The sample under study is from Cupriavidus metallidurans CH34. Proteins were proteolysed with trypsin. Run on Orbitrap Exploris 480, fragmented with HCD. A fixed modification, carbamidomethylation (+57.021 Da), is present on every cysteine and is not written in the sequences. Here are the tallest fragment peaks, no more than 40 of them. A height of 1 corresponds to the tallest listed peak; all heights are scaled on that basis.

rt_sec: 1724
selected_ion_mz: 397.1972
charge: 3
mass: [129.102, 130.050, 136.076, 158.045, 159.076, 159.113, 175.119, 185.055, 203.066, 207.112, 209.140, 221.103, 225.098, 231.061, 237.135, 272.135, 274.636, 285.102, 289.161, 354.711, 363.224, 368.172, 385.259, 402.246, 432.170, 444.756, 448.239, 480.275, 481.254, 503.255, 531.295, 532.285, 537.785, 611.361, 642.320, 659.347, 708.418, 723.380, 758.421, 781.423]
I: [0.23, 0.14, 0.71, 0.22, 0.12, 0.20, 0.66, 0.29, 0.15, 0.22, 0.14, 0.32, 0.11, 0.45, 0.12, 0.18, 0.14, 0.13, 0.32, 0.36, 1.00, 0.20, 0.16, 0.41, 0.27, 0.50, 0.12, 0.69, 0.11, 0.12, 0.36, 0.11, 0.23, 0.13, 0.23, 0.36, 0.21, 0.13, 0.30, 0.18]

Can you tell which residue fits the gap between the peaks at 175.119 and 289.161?
Peak-to-peak difference 114.042; matches asparagine (N), residue mass 114.043.

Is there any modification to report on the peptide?
Yes. Present: oxidation on M2.

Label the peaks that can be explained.
y1 +R at 175.119, y2 +N at 289.161, y3 +L at 402.246, y5 +QE at 659.347, y6 +V at 758.421, y7²⁺ +H at 448.239, b3 +FM(+15.99)H at 432.170, y2-NH3 at 272.135, y5-NH3 at 642.320, b3-CH4SO at 368.172

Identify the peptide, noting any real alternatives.
1) FM(+15.99)HVQELNR (firm, 99%)